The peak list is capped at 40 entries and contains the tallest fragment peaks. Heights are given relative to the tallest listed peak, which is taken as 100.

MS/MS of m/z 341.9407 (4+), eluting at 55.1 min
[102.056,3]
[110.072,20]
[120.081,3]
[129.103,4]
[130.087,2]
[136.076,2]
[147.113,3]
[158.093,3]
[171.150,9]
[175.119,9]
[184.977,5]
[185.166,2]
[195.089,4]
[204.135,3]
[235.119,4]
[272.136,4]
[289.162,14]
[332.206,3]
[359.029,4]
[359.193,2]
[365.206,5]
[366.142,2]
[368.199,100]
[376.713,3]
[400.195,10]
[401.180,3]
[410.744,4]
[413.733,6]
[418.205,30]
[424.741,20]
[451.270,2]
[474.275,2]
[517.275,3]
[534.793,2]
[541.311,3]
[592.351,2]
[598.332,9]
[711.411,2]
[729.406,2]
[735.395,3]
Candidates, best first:
#1 HGVGRIDIVENR - 99%
PTMs: none
Calculated monoisotopic mass: 1363.7320 Da
Explained intensity: 73%
Bond coverage: 6 of 11
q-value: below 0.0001
Protein match: Argininosuccinate synthase (Ass1, P16460)
Observed mass: 1363.734 Da
Residues the ladder does not order: H1-G2, V3-D7
Fragment ions:
| m/z | ion |
|---|---|
| 102.056 | E immonium |
| 110.072 | H immonium |
| 158.093 | y1-NH3 |
| 175.119 | y1 |
| 195.089 | b2 |
| 272.136 | y2-NH3 |
| 289.162 | y2 |
| 359.193 | b7-H2O²⁺ |
| 368.199 | b7²⁺ |
| 400.195 | y3-H2O |
| 401.180 | y3-NH3 |
| 418.205 | y3 |
| 424.741 | b8²⁺ |
| 474.275 | b9²⁺ |
| 517.275 | y4 |
| 735.395 | b7 |

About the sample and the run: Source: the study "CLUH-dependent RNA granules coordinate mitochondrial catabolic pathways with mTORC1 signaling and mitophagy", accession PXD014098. The sample was sourced from Mus musculus. Sample conditions: material: primary hepatocytes; genotype: liver-specific Cluh knockout. The digestion used trypsin. Fragmentation was carried out by HCD, with Q Exactive as the instrument.